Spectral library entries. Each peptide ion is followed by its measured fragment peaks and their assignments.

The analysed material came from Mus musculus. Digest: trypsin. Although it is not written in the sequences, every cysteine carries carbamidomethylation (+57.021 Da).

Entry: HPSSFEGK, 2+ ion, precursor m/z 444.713
m=101.108 h=355 [immonium K]; m=110.072 h=2519 [immonium H]; m=129.102 h=9999 [y(1)-H2O]; m=130.086 h=3752 [y(1)-NH3]; m=147.113 h=4763 [y(1)]; m=149.045 h=1069; m=167.056 h=1211; m=171.076 h=365;
m=175.119 h=468; m=197.164 h=377; m=204.134 h=699 [y(2)]; m=225.042 h=598; m=235.120 h=812 [b(2)]; m=257.197 h=479; m=259.092 h=524; m=260.196 h=1120;
m=300.689 h=428; m=341.018 h=1758; m=357.232 h=701; m=359.028 h=8193; m=372.176 h=767; m=373.281 h=545; m=376.186 h=391 [y(7)++]; m=429.090 h=387;
m=435.272 h=374; m=435.769 h=3200; m=473.308 h=388; m=500.270 h=460; m=502.324 h=378; m=585.364 h=366; m=611.342 h=615; m=613.355 h=1179;
m=628.368 h=1069; m=631.365 h=2580; m=646.324 h=590; m=713.458 h=412; m=724.433 h=562; m=741.446 h=1561; m=751.362 h=936 [y(7)]; m=759.460 h=4284
Assignment confidence: 99%